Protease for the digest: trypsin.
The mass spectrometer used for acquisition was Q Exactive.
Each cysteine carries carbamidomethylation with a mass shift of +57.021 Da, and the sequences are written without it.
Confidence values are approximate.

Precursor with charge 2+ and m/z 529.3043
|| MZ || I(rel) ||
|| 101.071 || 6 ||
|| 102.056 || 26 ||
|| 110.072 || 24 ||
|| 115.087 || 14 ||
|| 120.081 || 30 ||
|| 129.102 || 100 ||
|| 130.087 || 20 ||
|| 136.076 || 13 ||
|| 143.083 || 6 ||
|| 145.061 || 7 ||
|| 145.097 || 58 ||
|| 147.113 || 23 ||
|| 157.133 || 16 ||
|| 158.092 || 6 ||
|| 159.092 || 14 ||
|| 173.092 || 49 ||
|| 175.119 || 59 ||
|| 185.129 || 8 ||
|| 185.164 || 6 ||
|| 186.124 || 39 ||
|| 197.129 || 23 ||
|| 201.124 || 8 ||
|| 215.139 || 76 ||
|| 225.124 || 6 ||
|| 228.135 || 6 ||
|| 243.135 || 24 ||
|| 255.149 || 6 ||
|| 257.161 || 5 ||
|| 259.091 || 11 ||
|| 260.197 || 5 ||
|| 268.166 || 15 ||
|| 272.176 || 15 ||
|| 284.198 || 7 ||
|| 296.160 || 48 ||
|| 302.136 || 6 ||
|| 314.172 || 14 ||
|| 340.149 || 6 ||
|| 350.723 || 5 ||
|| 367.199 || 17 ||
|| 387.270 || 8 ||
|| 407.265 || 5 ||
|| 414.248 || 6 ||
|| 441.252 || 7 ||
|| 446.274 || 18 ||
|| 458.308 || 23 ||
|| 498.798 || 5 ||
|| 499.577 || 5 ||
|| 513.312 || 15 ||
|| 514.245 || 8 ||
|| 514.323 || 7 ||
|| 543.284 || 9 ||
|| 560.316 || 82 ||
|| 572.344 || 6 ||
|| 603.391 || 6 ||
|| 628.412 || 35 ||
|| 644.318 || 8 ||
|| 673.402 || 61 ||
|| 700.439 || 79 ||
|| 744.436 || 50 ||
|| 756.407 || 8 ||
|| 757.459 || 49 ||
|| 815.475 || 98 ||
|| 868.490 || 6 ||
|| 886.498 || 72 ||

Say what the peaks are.
y1 +R = 175.119 | y4 +GTI = 446.274 | y5 +N = 560.316 | y6 +L = 673.402 | y7 +A = 744.436 | y8 +A = 815.475 | b2 +EL = 243.135 | b3 +A = 314.172 | y1-NH3 = 158.092 | y5-NH3 = 543.284 | b2-H2O = 225.124 | b3-H2O = 296.160 | b4-H2O = 367.199 | a1 = 102.056 | a2 = 215.139

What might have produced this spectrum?
ELAALNGTIR - 0.98
Likely co-fragmented peptide: TAEEVAALVR [z=2] - b2 = 173.092 | b3 = 302.136 | y3 = 387.270 | y4 = 458.308 | y6 = 628.412 | y7 = 757.459 | y8 = 886.498